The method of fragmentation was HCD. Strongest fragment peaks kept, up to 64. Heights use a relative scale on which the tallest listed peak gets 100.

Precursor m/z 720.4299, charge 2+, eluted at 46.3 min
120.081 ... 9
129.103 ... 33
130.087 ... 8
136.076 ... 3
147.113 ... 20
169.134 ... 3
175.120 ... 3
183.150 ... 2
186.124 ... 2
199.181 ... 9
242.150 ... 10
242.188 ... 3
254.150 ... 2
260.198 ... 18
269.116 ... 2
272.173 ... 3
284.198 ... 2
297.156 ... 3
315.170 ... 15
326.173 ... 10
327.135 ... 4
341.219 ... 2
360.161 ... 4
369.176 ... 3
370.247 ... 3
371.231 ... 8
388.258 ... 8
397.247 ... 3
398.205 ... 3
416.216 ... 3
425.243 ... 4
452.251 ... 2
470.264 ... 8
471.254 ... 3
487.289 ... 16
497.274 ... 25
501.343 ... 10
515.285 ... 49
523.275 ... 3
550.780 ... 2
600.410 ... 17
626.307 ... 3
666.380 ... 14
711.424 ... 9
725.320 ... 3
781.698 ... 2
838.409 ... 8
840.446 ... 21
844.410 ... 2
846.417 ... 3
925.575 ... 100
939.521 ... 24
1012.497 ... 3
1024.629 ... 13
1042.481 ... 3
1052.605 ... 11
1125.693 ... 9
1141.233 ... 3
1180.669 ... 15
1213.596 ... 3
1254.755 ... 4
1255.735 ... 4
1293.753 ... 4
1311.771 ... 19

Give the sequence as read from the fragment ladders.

The neutral mass of the precursor (m/z 720.4299, 2+) is 1438.845 Da.

We read the y series from the C-terminus, starting from water plus a proton (19.018):
y1 147.113: +128.095 = K
y2 260.198: +113.085 = L/I
y3 388.258: +128.060 = Q
y4 501.343: +113.085 = L/I
y5 600.410: +99.067 = V
y ion 925.575: +325.165 = an unassigned stretch
y ion 1125.693: +200.118 = a mass that would fit L/I + S, or T + V
y ion 1311.771: +186.078 = a mass that would fit W, or A + D, or E + G
From the last y ion up to MH+: 128.08 = K

For the b series, read from the N-terminus and start from a proton (1.007):
b2 186.124: +185.117 = a mass that would fit G + K
b3 315.170: +129.046 = E
b4 416.216: +101.046 = T
b5 515.285: +99.069 = V
b ion 840.446: +325.161 = an unassigned stretch
b ion 939.521: +99.075 = V
b ion 1052.605: +113.084 = L/I
b ion 1180.669: +128.064 = Q
b ion 1293.753: +113.084 = L/I
(MH+ - H2O) less the final b ion: 128.09 = K

The complement of y 1311.771 lies 57.04 from b 186.124: G

These steps get as far as KGETV[gap 325.161]VLQLK, leaving the gaps open. Mass does not tell L from I, so L stands for either.

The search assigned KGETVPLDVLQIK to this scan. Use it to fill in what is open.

PLD weighs 325.164, for the gap of 325.161.
The whole peptide comes to 1438.840 Da, against 1438.845 measured.

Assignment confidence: firm, 99%
Matched peaks:
ion	m/z
y8	925.575
b5	515.285
y1-H2O	129.103
b5-H2O	497.274
b9	939.521
b8	840.446
y1	147.113
y12	1311.771
y2	260.198
y5	600.410
a5	487.289
b3	315.170
b11	1180.669
b10	1052.605
internal PLD	326.173
internal LQ	242.150
y4	501.343
y10	1125.693
precursor-H2O++	711.424
y3-NH3	371.231
y3	388.258
y1-NH3	130.087
b9++	470.264
internal VPLD	425.243
b12	1293.753
y3-H2O	370.247
b4	416.216
b3-H2O	297.156
b4-H2O	398.205
y2-H2O	242.188
b2	186.124
internal VLQ	341.219